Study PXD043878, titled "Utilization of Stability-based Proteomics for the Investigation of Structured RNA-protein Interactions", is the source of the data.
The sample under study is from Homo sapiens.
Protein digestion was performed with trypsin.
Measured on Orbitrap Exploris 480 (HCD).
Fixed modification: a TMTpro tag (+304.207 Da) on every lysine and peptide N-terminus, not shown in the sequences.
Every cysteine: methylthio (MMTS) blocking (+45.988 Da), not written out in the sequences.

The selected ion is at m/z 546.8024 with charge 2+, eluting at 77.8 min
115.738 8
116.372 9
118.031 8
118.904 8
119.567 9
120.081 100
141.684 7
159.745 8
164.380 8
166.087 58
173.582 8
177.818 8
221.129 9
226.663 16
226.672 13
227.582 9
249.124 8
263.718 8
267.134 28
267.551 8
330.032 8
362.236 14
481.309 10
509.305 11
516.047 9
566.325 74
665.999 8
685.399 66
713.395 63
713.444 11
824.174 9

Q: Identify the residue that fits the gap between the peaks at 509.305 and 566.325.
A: Subtraction gives 57.020, which matches the residue mass of glycine (G) (57.021).

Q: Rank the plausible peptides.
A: GFGFITF, confident

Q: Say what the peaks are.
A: immonium F at 120.08; y1 at 166.09; y2-H2O at 249.12; y2 at 267.13; b1 at 362.24; a2 at 481.31; b2 at 509.31; b3 at 566.33; a4 at 685.40; b4 at 713.40

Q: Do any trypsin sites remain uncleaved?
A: Missed cleavages: none.

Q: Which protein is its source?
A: RNA-binding protein 3 (RBM3, P98179), residues 48 to 54; the same sequence is also encoded elsewhere (other genes: 1).